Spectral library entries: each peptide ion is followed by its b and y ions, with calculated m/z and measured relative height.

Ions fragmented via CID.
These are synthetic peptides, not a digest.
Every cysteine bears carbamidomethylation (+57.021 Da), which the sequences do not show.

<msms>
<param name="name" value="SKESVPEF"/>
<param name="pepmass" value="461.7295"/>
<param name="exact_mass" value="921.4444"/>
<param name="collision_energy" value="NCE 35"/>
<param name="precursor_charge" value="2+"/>
<mz>166.086 216.134 379.190 392.182 432.209 491.250 531.277 628.330 707.325 757.373</mz>
<intensity>80 20 20 999 40 40 929 20 40 170</intensity>
<ann>"y1" "b2" "b7²⁺" "y3" "b4" "y4" "b5" "b6" "y6" "b7"</ann>
</msms>

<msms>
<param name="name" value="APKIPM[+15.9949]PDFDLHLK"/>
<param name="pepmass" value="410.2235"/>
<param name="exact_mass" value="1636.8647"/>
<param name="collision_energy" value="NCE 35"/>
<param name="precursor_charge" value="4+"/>
<mz>147.113 169.097 199.132 254.168 255.674 260.197 297.192 327.686 328.843 386.721 397.256 433.726 490.599 492.761 497.927 507.329 510.340 522.950 564.773 566.279 614.805 625.367 654.364 671.347 772.435</mz>
<intensity>16 33 33 82 475 147 49 393 115 82 65 98 147 622 16 33 33 999 279 98 49 16 33 16 49</intensity>
<ann>"y1" "b2" "y3²⁺" "b5²⁺" "y4²⁺" "y2" "b3" "b6²⁺" "y8³⁺" "y6²⁺" "y3" "b8²⁺" "y12³⁺" "y8²⁺" "b13³⁺" "b5" "y4" "y13³⁺" "b10²⁺" "y9²⁺" "y10²⁺" "y5" "b6" "y11²⁺" "y6"</ann>
</msms>

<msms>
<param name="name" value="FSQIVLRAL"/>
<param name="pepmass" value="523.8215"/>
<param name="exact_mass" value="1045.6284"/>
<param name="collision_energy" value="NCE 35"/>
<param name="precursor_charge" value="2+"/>
<mz>203.139 235.108 359.240 363.166 406.771 422.756 450.287 458.274 472.324 476.250 571.393 575.319 684.477 688.403 812.535 844.504 899.567 915.541</mz>
<intensity>262 49 491 295 279 524 82 999 704 442 720 377 524 279 147 442 180 180</intensity>
<ann>"y2" "b2" "y3" "b3" "y7²⁺" "b7²⁺" "y8²⁺" "b8²⁺" "y4" "b4" "y5" "b5" "y6" "b6" "y7" "b7" "y8" "b8"</ann>
</msms>

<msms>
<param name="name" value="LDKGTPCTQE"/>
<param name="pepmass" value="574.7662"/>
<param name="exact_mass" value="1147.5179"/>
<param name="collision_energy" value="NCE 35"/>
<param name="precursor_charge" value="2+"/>
<mz>229.118 258.145 276.119 357.213 377.167 386.687 414.235 437.210 501.240 515.282 537.197 612.335 634.250 735.298 772.366 792.319 873.413 920.414 1001.472</mz>
<intensity>10 20 30 30 60 10 20 20 140 939 20 10 999 20 60 50 70 40 60</intensity>
<ann>"b2" "b5²⁺" "y2" "b3" "y3" "b7²⁺" "b4" "b8²⁺" "b9²⁺" "b5" "y4" "b6" "y5" "y6" "b7" "y7" "b8" "y8" "b9"</ann>
</msms>

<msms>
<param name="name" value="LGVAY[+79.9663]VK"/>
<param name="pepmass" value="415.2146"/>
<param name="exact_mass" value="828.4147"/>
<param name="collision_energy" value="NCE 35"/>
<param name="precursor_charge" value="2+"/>
<mz>147.113 171.113 246.181 270.181 330.162 341.218 358.673 489.211 560.248 584.248 659.316 683.316 716.338</mz>
<intensity>10 220 60 190 509 70 10 320 999 50 480 40 490</intensity>
<ann>"y1" "b2" "y2" "b3" "y5²⁺" "b4" "y6²⁺" "y3" "y4" "b5" "y5" "b6" "y6"</ann>
</msms>

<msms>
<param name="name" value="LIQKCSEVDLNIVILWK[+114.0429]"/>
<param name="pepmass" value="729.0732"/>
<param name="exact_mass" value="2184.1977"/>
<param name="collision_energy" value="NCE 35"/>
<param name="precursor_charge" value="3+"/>
<mz>227.175 242.168 261.156 355.234 386.739 430.221 443.281 447.235 479.755 483.329 500.303 537.268 556.845 560.319 593.810 614.358 643.360 650.832 663.893 673.403 707.374 756.908 772.472 851.945 859.434 869.992 885.556 915.993 958.503 963.032 980.022 999.599 1036.564 1073.530 1112.683 1186.614 1227.710</mz>
<intensity>30 20 310 30 20 50 20 619 20 30 20 120 40 320 180 40 60 170 50 340 669 230 420 30 80 999 110 20 80 769 30 120 20 50 20 50 20</intensity>
<ann>"b2" "b4²⁺" "y1" "b3" "y5²⁺" "b7²⁺" "y6²⁺" "y2" "b8²⁺" "b4" "y7²⁺" "b9²⁺" "y8²⁺" "y3" "b10²⁺" "y9²⁺" "b5" "b11²⁺" "y10²⁺" "y4" "b12²⁺" "b13²⁺" "y5" "y13²⁺" "b7" "b15²⁺" "y6" "y14²⁺" "b8" "b16²⁺" "y15²⁺" "y7" "y16²⁺" "b9" "y8" "b10" "y9"</ann>
</msms>